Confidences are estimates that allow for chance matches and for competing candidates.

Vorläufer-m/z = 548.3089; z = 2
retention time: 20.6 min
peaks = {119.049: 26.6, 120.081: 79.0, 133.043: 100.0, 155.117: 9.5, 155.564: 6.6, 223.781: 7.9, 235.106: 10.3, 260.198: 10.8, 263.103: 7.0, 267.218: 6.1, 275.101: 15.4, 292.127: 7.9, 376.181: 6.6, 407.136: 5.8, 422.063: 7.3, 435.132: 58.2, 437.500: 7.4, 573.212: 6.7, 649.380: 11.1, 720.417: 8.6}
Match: FDLALEFLK
Assignment confidence: fairly high, 95%
Matched intensity: 33%
Cleavages seen: 4 of 8
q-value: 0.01
Taxon: Dictyostelium discoideum
Order taken from the database: F1-D2, L5-F7, L8-K9
Matched peaks: imm(F) (120.081); y5 (649.380); y2 (260.198); a2 (235.106); y6 (720.417); b2 (263.103); b3 (376.181)

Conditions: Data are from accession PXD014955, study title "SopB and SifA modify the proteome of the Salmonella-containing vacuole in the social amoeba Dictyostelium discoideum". Organisms in this study: Dictyostelium discoideum and Salmonella enterica subsp. enterica serovar Typhimurium str. 14028S. The sample: fraction: gel slice 2. Protease for the digest: trypsin. For these measurements the instrument was Q Exactive and fragmentation was done by HCD.